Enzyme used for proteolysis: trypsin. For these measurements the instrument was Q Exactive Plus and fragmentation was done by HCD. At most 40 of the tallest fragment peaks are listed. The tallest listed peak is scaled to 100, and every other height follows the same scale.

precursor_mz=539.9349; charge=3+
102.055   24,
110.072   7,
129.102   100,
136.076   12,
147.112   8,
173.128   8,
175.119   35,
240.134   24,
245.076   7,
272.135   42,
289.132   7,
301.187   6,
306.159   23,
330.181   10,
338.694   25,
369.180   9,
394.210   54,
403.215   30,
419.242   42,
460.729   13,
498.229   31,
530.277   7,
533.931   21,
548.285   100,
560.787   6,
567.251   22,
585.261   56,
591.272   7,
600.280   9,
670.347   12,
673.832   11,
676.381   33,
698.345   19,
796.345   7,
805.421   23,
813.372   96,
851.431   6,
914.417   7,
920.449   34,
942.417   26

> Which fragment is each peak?
y1 +R 175.119, y2 +M 306.159, y3 +I 419.242, y4 +E 548.285, y5 +K 676.381, y5^2 338.694, y6 +E 805.421, y6^2 403.215, y7 +D 920.449, y7^2 460.729, y9^2 +SL 560.787, y11^2 +PE 673.832, b2 +RD 272.135, b4 +PE 498.229, b5 +S 585.261, b6 +L 698.345, b7 +D 813.372, b8 +E 942.417, b10^2 +KE 600.280, y2-17 289.132, y4-18 530.277, y5-17^2 330.181, y6-18^2 394.210, b5-18 567.251, b7-17 796.345, b10-18^2 591.272, a6 670.347, a8 914.417, p-18^3 533.931, DE internal 245.076, imm E 102.055

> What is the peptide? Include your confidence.
RDPESLDEKEIMR
Posterior probability: 0.99

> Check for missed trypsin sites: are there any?
Cleavage was missed after R1 and K9, for a total of 2.